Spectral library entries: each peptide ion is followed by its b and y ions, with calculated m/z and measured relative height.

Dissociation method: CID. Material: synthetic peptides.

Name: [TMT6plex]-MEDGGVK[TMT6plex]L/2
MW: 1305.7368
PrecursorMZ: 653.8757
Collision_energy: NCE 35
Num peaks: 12
361.211 8 b1+
409.253 1 y6++
489.360 27 y2+
490.253 24 b2+
588.428 86 y3+
605.280 100 b3+
662.302 4 b4+
702.471 96 y5+
719.323 6 b5+
817.498 18 y6+
818.392 17 b6+
946.541 17 y7+

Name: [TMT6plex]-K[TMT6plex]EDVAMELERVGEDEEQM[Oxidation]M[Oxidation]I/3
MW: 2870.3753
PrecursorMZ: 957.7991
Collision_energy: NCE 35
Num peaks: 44
279.137 2 y2+
358.739 3 b2++
416.252 23 b3++
426.173 9 y3+
465.787 2 b4++
501.305 6 b5++
554.231 3 y4+
566.825 5 b6++
587.428 3 b1+
631.347 16 b7++
683.274 2 y5+
684.792 2 y11++
687.889 23 b8++
716.471 2 b2+
752.410 20 b9++
805.855 2 y13++
812.316 3 y6+
830.461 61 b10++
831.498 20 b3+
870.377 6 y14++
879.995 81 b11++
908.506 54 b12++
927.343 10 y7+
930.566 32 b4+
935.897 75 y15++
973.027 48 b13++
1001.603 3 b5+
1020.950 3 y17++
1030.540 81 b14++
1056.386 1 y8+
1095.062 55 b15++
1113.407 12 y9+
1132.644 2 b6+
1159.583 82 b16++
1212.476 6 y10+
1223.612 100 b17++
1261.686 4 b7+
1297.130 61 b18++
1368.577 4 y11+
1370.648 3 b19++
1497.620 3 y12+
1503.813 2 b9+
1610.704 2 y13+
1758.982 1 b11+

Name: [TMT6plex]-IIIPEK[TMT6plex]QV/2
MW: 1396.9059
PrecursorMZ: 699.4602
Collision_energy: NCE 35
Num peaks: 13
343.254 34 b1+
415.253 1 y5++
456.338 52 b2+
569.422 55 b3+
576.891 15 b6++
603.403 16 y3+
640.921 16 b7++
666.475 3 b4+
732.445 2 y4+
795.518 9 b5+
829.498 100 y5+
942.582 30 y6+
1055.666 36 y7+

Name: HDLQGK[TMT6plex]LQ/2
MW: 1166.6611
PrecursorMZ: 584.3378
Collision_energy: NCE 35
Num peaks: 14
253.093 26 b2+
366.177 11 b3+
401.753 2 y5++
454.761 45 b6++
458.295 10 y6++
494.236 30 b4+
511.303 100 b7++
551.257 41 b5+
617.418 1 y3+
674.440 35 y4+
802.498 20 y5+
908.515 2 b6+
915.582 34 y6+
1030.609 14 y7+

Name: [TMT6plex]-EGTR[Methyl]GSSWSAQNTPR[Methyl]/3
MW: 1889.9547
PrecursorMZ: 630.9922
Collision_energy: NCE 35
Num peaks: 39
189.135 3 y1+
251.143 1 y4++
286.187 14 y2+
315.172 1 y5++
344.203 13 b4++
350.690 2 y6++
359.213 12 b1+
372.714 3 b5++
387.235 6 y3+
394.206 1 y7++
416.234 8 b2+
459.746 8 b7++
487.246 2 y8++
501.278 21 y4+
517.282 12 b3+
530.762 11 y9++
552.785 24 b8++
574.278 7 y10++
596.301 37 b9++
602.789 8 y11++
631.820 1 b10++
687.399 7 b4+
695.849 54 b11++
700.374 31 y6+
738.371 2 y13++
744.420 15 b5+
752.871 100 b12++
766.882 38 y14++
787.406 41 y7+
803.395 53 b13++
831.452 21 b6+
851.921 13 b14++
918.484 3 b7+
973.485 13 y8+
1060.517 6 y9+
1104.564 3 b8+
1147.549 5 y10+
1204.571 8 y11+
1262.633 3 b10+

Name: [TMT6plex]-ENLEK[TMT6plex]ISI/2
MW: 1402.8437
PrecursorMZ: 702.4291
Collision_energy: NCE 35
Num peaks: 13
359.213 13 b1+
473.256 12 b2+
523.326 14 y7++
536.824 68 b5++
586.340 23 b3+
593.366 100 b6++
636.882 66 b7++
689.476 22 y4+
715.382 21 b4+
818.518 14 y5+
931.603 10 y6+
1045.646 20 y7+
1072.640 1 b5+